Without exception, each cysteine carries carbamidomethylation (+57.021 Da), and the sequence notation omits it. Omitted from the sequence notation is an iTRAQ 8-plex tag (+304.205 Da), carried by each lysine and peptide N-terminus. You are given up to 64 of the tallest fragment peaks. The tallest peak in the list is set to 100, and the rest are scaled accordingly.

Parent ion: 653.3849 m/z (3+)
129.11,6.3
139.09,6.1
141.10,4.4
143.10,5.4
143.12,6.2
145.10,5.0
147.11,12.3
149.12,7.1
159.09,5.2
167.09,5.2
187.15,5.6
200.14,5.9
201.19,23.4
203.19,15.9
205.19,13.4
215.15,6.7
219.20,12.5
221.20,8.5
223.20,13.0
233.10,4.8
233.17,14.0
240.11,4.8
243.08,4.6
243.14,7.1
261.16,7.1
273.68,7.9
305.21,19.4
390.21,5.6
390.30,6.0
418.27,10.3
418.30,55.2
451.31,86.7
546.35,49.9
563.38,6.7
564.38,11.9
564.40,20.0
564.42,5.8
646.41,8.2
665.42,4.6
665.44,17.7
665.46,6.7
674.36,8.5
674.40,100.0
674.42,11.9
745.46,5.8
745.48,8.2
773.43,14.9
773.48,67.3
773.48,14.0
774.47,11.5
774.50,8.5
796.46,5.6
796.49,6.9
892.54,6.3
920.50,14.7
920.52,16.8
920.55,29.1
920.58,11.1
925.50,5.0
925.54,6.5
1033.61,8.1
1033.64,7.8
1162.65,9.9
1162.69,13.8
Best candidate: LQQVFIEMTLK [secure]
Formula: C76[13C]14H152N20[15N]2O23S | Precursor error: -10.4 ppm | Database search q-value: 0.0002 | Protein: Unconventional myosin-Ia (MYO1A, A0ABI7Y613) | Residues: 511-521 | Species: Felis catus
Peak labels: 305.21 -> cleaved tag | 390.30 -> a1+ | 418.30 -> b1+ | 451.31 -> y1+ | 546.35 -> b2+ | 564.40 -> y2+ | 646.41 -> a3+ | 665.44 -> y3+ | 674.42 -> b3+ | 773.48 -> b4+ | 796.49 -> y4+ | 920.55 -> b5+ | 925.54 -> y5+ | 1033.64 -> b6+ | 1162.69 -> b7+

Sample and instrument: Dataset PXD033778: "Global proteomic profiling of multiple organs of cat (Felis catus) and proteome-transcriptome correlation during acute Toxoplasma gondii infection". Sample source (organism): Felis catus. Sample conditions: time: 7 days post-infection. The peptides result from digestion with trypsin. Instrument: TripleTOF 5600.